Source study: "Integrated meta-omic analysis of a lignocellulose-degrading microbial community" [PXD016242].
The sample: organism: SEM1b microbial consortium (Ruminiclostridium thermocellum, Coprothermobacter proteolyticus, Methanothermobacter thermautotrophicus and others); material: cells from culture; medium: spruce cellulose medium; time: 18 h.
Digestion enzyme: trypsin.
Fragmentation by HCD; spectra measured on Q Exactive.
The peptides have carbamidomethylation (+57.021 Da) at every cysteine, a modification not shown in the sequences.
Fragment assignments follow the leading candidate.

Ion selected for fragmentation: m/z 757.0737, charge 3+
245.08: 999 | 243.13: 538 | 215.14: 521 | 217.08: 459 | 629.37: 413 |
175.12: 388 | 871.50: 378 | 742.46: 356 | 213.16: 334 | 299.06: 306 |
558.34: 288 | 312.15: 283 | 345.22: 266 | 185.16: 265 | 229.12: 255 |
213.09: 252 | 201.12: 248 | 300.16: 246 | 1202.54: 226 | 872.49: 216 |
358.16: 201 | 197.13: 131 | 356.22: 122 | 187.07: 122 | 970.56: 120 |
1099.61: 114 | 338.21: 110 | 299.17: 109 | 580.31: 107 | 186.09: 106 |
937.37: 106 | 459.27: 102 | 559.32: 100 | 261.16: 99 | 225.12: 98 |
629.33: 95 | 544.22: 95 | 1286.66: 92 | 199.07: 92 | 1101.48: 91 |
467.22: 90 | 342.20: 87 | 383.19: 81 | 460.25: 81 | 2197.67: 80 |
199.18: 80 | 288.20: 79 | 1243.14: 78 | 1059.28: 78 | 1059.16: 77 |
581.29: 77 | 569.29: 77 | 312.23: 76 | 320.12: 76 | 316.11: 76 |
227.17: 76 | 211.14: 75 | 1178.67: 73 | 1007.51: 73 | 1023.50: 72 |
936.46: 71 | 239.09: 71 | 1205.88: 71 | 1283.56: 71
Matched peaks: y1+ +R at 175.12, y2+ +L at 288.20, y3+ +G at 345.22, y4+ +N at 459.27, y5+ +V at 558.34, y6+ +A at 629.37, y7+ +L at 742.46, y8+ +E at 871.50, y9+ +V at 970.56, y10+ +E at 1099.61, b2+ +EI at 243.13, b3+ +L at 356.22, b2-H2O+ at 225.12, b3-H2O+ at 338.21, a2+ at 215.14, PDV internal at 312.15, GEE internal at 316.11, VEL internal at 342.20, EEV internal at 358.16, APDV internal at 383.19
First choice: EILFAPDVVGEEVELAVNGLR
Probability: 0.99
Close rivals: -
Modified residues: none
Explained intensity: 41%
Cleavages seen: 12 of 20
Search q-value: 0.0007
Species: Coprothermobacter proteolyticus
Precursor neutral mass: 2268.199 Da
Residues the ladder does not order: E1-I2, F4-E11